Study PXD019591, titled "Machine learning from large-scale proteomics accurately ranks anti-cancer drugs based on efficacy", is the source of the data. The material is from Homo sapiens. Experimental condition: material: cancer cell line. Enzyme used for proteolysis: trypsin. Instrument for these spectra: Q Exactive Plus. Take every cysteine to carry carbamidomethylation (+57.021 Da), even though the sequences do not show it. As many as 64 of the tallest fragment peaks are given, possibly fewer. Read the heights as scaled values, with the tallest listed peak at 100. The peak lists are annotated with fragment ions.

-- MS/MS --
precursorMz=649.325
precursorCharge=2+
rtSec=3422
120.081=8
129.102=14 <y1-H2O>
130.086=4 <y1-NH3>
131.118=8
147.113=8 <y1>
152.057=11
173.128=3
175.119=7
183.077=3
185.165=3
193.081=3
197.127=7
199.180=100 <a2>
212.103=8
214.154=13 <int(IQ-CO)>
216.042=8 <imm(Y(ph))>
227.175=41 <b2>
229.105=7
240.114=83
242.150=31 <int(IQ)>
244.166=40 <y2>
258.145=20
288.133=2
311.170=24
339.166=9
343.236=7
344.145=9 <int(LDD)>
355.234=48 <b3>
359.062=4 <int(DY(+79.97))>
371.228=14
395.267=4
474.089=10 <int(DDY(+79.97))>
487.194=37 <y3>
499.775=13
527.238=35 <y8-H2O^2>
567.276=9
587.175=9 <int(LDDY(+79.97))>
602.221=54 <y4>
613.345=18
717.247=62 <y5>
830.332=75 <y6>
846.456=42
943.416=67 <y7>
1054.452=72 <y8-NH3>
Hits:
* IIQLLDDY(+79.97)PK: very strong
Mods: phosphorylation on Y8
Molecular formula: C57H93N12O20P
Intensity explained: 70%